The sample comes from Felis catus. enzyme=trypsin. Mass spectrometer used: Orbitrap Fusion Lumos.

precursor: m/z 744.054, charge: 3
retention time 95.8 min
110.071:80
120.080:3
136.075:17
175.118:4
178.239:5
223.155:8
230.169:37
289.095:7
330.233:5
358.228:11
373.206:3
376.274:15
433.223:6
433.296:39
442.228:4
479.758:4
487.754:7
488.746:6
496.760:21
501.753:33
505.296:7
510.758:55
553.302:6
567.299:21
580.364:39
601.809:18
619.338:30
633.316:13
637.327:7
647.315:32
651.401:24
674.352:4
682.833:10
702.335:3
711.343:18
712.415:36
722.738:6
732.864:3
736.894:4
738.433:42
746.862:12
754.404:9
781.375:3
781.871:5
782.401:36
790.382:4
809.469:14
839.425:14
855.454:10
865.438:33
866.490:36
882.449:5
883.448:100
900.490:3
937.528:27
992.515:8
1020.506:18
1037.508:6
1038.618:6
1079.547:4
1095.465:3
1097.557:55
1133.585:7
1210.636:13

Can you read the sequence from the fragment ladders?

The precursor sits at m/z 744.054 with charge 3+, so the neutral mass is 2229.140 Da.

y ions in order from the C-terminus, measured from water plus a proton (19.018):
y1 376.274: +357.256 = K(+229.16)
y2 433.296: +57.022 = G
y3 580.364: +147.068 = F
y4 651.401: +71.037 = A
y5 738.433: +87.032 = S
y6 809.469: +71.036 = A
y7 866.490: +57.021 = G
y8 937.528: +71.038 = A
y9 1097.557: +160.029 = C(+57.02)
y10 1210.636: +113.079 = L/I
Remaining mass between the last y ion and MH+: 1019.51 = residues not identified by this step

b series, N-terminal residue first, counted from a proton (1.007):
b1 358.228: +357.221 = Q with the terminal +229.16
b2 505.296: +147.068 = F
b3 619.338: +114.042 = N
b4 782.401: +163.063 = Y
b5 883.448: +101.047 = T
b6 1020.506: +137.058 = H
b7 1133.585: +113.079 = L/I

We match the spectrum to [+229.1629]-QFNYTHIC[+57.0215]AGASAFGK[+229.1629], calculated mass 2229.141 Da. The ladders do not distinguish L from I.

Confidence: almost certain, 99%
Peaks accounted for: {"b5": 883.448, "immonium H": 110.071, "b6^2": 510.758, "y9": 1097.557, "y5": 738.433, "y2": 433.296, "y3": 580.364, "cleaved tag": 230.169, "b4": 782.401, "y7": 866.490, "b6-H2O^2": 501.753, "b5-H2O": 865.438, "b8^2": 647.315, "b3": 619.338, "y8": 937.528, "y4": 651.401, "b7^2": 567.299, "b10^2": 711.343, "b6": 1020.506, "immonium Y": 136.075, "y1": 376.274, "y6": 809.469, "y10": 1210.636, "b11^2": 746.862, "b1": 358.228, "b9^2": 682.833, "a5": 855.454, "a4": 754.404, "a6": 992.515, "b7": 1133.585, "internal C[+57.0215]AG": 289.095, "b2": 505.296, "b12-NH3^2": 781.871, "a1": 330.233, "y9-H2O": 1079.547, "b12^2": 790.382, "y11^2": 674.352, "b12-H2O^2": 781.375, "b10-H2O^2": 702.335, "immonium F": 120.080}